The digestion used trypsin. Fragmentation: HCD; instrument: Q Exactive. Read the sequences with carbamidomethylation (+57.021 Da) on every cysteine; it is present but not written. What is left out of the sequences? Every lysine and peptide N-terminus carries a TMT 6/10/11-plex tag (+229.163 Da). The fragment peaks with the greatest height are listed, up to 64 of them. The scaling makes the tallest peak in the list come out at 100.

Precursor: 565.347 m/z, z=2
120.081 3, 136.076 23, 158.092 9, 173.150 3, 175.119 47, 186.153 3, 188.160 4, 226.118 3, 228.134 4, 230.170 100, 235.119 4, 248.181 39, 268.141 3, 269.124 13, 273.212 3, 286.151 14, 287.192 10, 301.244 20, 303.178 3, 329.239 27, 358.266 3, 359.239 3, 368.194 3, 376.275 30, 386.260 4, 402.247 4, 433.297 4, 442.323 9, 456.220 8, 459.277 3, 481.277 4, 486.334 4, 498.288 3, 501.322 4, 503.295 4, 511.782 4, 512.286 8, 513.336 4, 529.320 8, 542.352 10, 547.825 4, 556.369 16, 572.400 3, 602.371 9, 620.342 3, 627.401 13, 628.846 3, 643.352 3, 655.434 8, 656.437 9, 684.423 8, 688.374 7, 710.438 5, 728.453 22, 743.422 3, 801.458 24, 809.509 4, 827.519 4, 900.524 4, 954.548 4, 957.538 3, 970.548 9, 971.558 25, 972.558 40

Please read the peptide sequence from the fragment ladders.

Precursor m/z 565.347 at 2+ works out to 1128.679 Da neutral mass.

The y series goes from the C-terminus, and its starting value is water plus a proton (19.018):
y1 175.119: +156.101 = R
y2 303.178: +128.059 = Q
y3 402.247: +99.069 = V
y4 503.295: +101.048 = T
y6 688.374: +185.079 = a gap that fits A + N, or G + Q (order open)
y7 801.458: +113.084 = L/I
How far from the last y ion to MH+? 328.23 = V with the terminal +229.16

In the b series, reading runs from the N-terminus and begins at a proton (1.007):
b1 329.239: +328.232 = V with the terminal +229.16
b2 442.323: +113.084 = L/I
b3 556.369: +114.046 = N
b4 627.401: +71.032 = A
b5 728.453: +101.052 = T
b6 827.519: +99.066 = V
End of the b ladder to MH+ - H2O: 284.16 = a gap that fits Q + R (order open)

Match: VLNATVQR, calculated mass 1128.682 Da. Note that the steps do not separate L from I.

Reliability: confident, 99%
Peak annotations: y1-17 = 158.092 | y1 = 175.119 | cleaved tag = 230.170 | y2-17 = 286.151 | a1 = 301.244 | y2 = 303.178 | b1 = 329.239 | y3 = 402.247 | b2 = 442.323 | y4 = 503.295 | b3 = 556.369 | b4 = 627.401 | y6 = 688.374 | b5-18 = 710.438 | b5 = 728.453 | y7 = 801.458 | b6-18 = 809.509 | b6 = 827.519